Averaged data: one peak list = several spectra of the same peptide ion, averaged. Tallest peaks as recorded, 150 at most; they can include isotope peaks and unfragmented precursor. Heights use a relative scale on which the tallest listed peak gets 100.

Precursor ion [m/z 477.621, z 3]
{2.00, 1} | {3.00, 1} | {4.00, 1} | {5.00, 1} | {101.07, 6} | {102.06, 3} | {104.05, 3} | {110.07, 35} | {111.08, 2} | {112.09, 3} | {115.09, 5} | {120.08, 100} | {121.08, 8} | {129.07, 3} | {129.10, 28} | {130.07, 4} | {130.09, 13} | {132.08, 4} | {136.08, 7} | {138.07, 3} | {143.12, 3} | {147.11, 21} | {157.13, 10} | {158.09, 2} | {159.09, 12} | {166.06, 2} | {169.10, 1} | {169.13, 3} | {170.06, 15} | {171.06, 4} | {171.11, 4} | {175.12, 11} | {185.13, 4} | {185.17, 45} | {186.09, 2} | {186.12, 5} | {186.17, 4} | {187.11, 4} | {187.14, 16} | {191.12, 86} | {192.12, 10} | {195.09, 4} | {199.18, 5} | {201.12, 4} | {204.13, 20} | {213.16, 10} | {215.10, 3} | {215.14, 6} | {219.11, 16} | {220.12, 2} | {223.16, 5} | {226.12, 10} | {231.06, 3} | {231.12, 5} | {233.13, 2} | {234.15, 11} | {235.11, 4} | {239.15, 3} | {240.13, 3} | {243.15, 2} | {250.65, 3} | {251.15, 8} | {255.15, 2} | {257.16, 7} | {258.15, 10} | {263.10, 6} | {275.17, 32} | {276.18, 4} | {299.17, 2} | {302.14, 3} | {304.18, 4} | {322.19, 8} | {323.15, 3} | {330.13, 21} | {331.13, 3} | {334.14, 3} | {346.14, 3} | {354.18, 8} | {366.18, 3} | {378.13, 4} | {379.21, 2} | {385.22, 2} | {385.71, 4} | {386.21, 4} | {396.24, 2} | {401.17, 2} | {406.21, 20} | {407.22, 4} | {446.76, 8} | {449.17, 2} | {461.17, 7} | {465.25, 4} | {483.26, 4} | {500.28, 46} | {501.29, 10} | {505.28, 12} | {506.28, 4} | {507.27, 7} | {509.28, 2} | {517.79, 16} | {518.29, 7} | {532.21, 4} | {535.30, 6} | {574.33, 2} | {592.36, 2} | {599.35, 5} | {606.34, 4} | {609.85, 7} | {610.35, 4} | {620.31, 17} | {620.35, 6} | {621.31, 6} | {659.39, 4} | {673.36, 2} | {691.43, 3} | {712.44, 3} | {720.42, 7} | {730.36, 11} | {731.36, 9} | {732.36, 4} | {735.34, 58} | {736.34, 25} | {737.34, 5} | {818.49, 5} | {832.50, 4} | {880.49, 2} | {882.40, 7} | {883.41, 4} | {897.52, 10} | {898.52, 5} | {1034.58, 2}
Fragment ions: 147.11 [y1], 275.17 [y2], 500.28 [y4], 250.65 [y4(2+)], 599.35 [y5], 712.44 [y6], 897.52 [y8], 1034.58 [y9], 517.79 [y9(2+)], 574.33 [y10(2+)], 609.85 [y11(2+)], 659.39 [y12(2+)], 213.16 [b2], 832.50 [b8], 129.10 [y1-H2O], 130.09 [y1-NH3], 257.16 [y2-H2O], 258.15 [y2-NH3], 385.22 [y3-H2O], 386.21 [y3-NH3], 483.26 [y4-NH3], 880.49 [y8-NH3], 509.28 [y9-NH3(2+)], 185.17 [a2], 299.17 [GQI internal], 322.19 [ALH internal], 323.15 [HGQ internal], 354.18 [PQQ internal], 379.21 [ALHG internal], 101.07 [imm Q], 110.07 [imm H], 111.08 [imm H iso1], 186.17 [a2 iso1], 276.18 [y2 iso1], 501.29 [y4 iso1], 518.29 [y9(2+) iso1], 610.35 [y11(2+) iso1], 898.52 [y8 iso1]
Possible peptides:
1. LVALHGQIVPQQK (confidence 0.99)
Modifications: none | Theoretical neutral mass: 1429.8405 Da | Bond coverage: 10 of 12 | From protein: Nuclease SbcCD subunit C (sbcC, P13458) | Order taken from the database: G6-Q7, P10-Q11

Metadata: The specimen is from Escherichia coli. MS/MS fragmentation: HCD.